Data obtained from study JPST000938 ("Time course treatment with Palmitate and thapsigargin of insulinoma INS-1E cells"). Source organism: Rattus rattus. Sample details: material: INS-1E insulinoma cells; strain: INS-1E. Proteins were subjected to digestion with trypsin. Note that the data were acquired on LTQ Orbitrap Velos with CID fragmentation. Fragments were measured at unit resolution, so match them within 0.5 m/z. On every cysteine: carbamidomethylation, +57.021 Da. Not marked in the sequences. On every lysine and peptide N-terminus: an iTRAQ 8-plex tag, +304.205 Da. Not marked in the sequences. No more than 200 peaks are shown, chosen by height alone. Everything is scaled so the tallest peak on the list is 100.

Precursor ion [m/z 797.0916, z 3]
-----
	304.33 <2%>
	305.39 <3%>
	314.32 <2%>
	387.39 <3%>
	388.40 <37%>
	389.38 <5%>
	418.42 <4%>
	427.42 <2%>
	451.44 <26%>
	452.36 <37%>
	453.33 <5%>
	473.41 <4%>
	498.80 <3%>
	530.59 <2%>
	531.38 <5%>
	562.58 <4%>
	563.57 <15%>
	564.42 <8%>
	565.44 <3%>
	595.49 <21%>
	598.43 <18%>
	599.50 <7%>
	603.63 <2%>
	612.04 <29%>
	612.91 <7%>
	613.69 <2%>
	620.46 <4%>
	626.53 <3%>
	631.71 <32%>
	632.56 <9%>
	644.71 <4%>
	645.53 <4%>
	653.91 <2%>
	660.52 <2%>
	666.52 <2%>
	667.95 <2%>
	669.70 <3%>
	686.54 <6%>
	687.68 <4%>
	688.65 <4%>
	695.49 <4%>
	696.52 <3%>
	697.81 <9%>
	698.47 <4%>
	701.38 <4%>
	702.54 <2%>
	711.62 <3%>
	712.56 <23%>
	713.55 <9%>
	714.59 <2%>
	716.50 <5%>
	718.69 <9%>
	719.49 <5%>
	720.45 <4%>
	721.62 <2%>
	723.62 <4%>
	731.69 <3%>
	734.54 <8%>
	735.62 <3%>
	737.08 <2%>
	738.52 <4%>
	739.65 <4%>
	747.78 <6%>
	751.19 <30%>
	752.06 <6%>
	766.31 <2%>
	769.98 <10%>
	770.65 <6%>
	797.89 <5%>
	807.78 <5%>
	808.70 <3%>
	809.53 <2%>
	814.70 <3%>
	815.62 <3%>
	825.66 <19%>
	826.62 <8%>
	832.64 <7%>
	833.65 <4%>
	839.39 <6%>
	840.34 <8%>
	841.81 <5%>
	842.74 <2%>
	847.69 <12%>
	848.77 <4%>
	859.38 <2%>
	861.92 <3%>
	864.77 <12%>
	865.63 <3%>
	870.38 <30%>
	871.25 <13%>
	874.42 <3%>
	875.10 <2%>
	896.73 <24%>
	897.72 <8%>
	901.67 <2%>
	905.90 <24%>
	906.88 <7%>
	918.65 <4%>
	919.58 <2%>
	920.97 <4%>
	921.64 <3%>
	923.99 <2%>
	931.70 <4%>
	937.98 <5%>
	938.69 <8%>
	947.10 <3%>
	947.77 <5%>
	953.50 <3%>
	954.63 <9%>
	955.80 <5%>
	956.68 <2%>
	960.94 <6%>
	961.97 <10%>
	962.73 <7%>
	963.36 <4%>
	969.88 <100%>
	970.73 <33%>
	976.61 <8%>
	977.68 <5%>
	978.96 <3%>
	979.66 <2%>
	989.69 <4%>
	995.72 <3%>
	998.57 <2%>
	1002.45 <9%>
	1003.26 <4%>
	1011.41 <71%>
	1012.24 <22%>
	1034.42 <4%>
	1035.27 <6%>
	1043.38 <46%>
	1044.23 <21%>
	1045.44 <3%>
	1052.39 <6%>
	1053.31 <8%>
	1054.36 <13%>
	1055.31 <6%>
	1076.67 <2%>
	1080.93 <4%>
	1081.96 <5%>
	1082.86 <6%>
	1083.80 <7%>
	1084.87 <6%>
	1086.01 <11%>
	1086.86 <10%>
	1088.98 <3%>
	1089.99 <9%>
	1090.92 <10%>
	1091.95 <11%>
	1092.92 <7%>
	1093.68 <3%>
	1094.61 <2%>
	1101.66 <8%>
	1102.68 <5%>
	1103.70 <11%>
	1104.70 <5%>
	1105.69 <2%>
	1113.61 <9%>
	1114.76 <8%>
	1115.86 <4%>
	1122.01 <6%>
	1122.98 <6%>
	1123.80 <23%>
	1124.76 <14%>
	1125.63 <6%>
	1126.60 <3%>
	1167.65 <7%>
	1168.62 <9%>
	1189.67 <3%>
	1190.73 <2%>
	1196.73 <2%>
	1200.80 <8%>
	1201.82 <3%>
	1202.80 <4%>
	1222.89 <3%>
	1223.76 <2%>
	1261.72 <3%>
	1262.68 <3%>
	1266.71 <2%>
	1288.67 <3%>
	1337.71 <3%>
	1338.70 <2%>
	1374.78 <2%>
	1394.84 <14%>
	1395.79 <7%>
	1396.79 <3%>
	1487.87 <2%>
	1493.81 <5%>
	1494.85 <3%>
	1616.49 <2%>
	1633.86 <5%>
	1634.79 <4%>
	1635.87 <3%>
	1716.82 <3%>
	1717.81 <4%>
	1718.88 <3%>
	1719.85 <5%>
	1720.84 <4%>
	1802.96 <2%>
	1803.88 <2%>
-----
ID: M[Oxidation]PFSLVGDVFELNFK and a sodium ion in place of a proton (+21.982 Da), position not fixed by the fragments (prob. 0.65); or MP[Oxidation]FSLVGDVFELNFK, carrying a sodium ion in place of a proton (+21.982 Da) at an undetermined site (prob. 0.25)
Positional isomers that this scan does not fully resolve.
From protein: Dolichyl-diphosphooligosaccharide--protein glycosyltransferase subunit 2 (Rpn2, P25235); Protein positions: 323-337
What each peak is under the best match: 969.88 (y14²⁺), 452.36 (b1), 612.04 (y7²⁺), 451.44 (y1), 896.73 (b13²⁺ or b5), 712.56 (y3), 1123.80 (y6), 825.66 (y4), 598.43 (y2), 1394.84 (y9), 1124.76 (y6 13C), 847.69 (y12²⁺), 697.81 (y9²⁺), 713.55 (y3 13C), 976.61 (y5), 826.62 (y4 13C), 1167.65 (b8), 1395.79 (y9 13C), 599.50 (y2 13C), 531.38 (b2-H2O), 453.33 (b1 13C), 1493.81 (y10), 1494.85 (y10 13C), 995.72 (b6), 1266.71 (b9)